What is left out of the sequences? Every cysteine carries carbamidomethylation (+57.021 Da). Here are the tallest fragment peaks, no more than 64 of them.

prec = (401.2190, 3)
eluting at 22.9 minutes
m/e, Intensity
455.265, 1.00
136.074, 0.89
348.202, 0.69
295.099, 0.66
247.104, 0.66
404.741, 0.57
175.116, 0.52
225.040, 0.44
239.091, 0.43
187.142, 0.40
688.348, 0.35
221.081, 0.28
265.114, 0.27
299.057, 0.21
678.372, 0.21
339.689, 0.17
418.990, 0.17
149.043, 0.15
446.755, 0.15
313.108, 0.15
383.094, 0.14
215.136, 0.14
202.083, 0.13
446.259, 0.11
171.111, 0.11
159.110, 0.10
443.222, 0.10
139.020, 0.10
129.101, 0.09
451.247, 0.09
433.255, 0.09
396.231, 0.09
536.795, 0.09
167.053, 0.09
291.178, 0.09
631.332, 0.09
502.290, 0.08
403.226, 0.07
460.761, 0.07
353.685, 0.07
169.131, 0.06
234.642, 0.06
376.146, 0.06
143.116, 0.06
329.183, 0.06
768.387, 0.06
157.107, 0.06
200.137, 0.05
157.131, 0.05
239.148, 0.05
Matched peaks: 455.265 is y7 2+, 136.074 is imm Y, 348.202 is y5 2+, 404.741 is y6 2+, 175.116 is y1, 187.142 is int TI-CO, 265.114 is a2, 678.372 is y5-NH3, 339.689 is y5-NH3 2+, 446.755 is y7-NH3 2+, 215.136 is int TI, 446.259 is y7-H2O 2+, 451.247 is y3-NH3, 396.231 is y6-NH3 2+, 536.795 is y8 2+, 291.178 is y4 2+, 234.642 is y3 2+, 376.146 is b3-H2O, 157.107 is y1-H2O
Top candidate: EYTINLHRR - 0.99
PTMs: none
Formula: C52H84N18O15
Calculated monoisotopic mass: 1200.6364 Da
Cleavages seen: 7 of 8
Measured neutral mass: 1200.635 Da
Order not shown by the fragments: H7-R8

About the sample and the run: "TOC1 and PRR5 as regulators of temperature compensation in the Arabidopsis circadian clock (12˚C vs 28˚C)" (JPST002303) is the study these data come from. organism=Arabidopsis thaliana. Digested with trypsin. Precursors were fragmented using HCD; instrument: Orbitrap Exploris 480.